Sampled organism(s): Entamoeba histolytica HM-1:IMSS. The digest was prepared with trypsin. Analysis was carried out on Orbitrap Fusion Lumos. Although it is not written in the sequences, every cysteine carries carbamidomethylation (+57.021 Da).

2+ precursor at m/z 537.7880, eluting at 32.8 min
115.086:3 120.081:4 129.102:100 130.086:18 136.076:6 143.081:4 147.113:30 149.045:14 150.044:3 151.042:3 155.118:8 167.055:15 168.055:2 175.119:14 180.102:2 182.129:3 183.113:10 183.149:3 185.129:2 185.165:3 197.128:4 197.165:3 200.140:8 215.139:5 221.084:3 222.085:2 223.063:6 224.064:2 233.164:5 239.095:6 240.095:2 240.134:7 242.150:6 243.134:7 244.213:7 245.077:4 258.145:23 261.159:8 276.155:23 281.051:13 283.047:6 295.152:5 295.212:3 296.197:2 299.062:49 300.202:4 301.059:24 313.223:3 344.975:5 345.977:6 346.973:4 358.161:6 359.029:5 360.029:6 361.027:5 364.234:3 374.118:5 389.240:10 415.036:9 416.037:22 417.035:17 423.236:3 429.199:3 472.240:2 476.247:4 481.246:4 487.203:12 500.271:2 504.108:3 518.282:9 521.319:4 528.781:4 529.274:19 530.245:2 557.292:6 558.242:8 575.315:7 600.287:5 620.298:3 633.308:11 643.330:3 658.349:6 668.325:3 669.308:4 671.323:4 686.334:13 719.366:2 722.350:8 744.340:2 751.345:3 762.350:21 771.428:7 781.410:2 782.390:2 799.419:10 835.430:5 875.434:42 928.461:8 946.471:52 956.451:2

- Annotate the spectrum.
  147.113 → y1
276.155 → y2
389.240 → y3
518.282 → y4
633.308 → y5
762.350 → y6
875.434 → y7
946.471 → y8
200.140 → b2
313.223 → b3
557.292 → b5
686.334 → b6
799.419 → b7
928.461 → b8
129.102 → y1-H2O
130.086 → y1-NH3
258.145 → y2-H2O
500.271 → y4-H2O
744.340 → y6-H2O
182.129 → b2-H2O
183.113 → b2-NH3
295.212 → b3-H2O
296.197 → b3-NH3
668.325 → b6-H2O
669.308 → b6-NH3
781.410 → b7-H2O
782.390 → b7-NH3
771.428 → a7
528.781 → parent-H2O++
529.274 → parent-NH3++
358.161 → LED internal
374.118 → EDE internal
429.199 → ALED internal
487.203 → LEDE internal

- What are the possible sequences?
  KALEDEIEK 99%

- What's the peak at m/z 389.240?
  It is y3 at m/z 389.240: the last 3 residues (IEK), charge 1+.

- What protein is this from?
  Myosin heavy chain (EHI_110180, C4LU72), residues 1760 to 1768.

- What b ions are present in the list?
  b2, b3, b5, b6, b7 and b8.